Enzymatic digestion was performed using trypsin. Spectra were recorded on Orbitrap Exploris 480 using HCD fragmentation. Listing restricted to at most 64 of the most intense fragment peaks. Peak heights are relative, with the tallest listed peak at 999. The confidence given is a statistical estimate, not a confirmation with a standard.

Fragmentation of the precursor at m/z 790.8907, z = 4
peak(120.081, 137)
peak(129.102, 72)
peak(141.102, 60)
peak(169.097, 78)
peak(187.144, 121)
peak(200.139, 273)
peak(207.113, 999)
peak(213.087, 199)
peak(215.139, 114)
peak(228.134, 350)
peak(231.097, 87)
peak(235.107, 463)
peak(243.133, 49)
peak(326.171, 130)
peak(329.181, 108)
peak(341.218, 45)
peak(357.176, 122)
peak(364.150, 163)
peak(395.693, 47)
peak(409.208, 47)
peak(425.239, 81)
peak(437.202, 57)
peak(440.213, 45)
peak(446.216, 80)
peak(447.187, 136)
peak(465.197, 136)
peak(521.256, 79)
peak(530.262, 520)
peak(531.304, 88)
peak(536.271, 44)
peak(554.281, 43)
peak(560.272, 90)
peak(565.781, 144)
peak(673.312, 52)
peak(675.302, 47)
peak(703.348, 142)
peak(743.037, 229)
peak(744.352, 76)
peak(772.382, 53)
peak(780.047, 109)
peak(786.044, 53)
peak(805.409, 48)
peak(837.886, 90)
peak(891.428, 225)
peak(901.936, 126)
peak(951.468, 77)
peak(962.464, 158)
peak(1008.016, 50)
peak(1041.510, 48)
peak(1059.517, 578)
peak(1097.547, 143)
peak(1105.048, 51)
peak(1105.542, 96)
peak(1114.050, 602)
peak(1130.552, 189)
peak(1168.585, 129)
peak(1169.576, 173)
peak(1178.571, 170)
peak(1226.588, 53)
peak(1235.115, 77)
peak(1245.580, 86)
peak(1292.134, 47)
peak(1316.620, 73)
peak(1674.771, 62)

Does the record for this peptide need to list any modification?
None to report.

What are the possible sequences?
SFETLNIEPDIVKTEQADAPATSGDNNRK
Confidence in the match: 0.99

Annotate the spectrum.
531.30 y4, 703.35 y6, 395.69 y7^2, 891.43 y8, 446.22 y8^2, 962.46 y9, 1059.52 y10, 530.26 y10^2, 1130.55 y11, 565.78 y11^2, 1245.58 y12, 1316.62 y13, 1674.77 y16, 837.89 y16^2, 901.94 y17^2, 951.47 y18^2, 1008.02 y19^2, 1114.05 y21^2, 743.04 y21^3, 1178.57 y22^2, 786.04 y22^3, 1235.12 y23^2, 1292.13 y24^2, 235.11 b2, 364.15 b3, 465.20 b4, 805.41 b7, 129.10 y1-H2O, 1041.51 y10-H2O, 521.26 y10-H2O^2, 1105.05 y21-H2O^2, 1105.54 y21-NH3^2, 1169.58 y22-H2O^2, 447.19 b4-H2O, 560.27 b5-H2O, 675.30 b6-NH3, 207.11 a2, 437.20 a4, 141.10 int. AP-CO, 169.10 int. AP, 187.14 int. TL-CO, 200.14 int. LN-CO, 213.09 int. PD, 215.14 int. TL, 228.13 int. LN, 231.10 int. ET, 243.13 int. IE, 326.17 int. PDI, 329.18 int. TLN, 341.22 int. LNI, 357.18 int. NIE, 425.24 int. PDIV, 120.08 Imm-F

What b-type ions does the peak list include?
b2, b3, b4 and b7.

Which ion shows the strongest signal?
That's a2 at m/z 207.113, in other words the first 2 residues (SF), charge 1+, minus CO.

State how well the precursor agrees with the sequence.
The theoretical value, m/z 790.8903, yields a relative error of +0.5 ppm.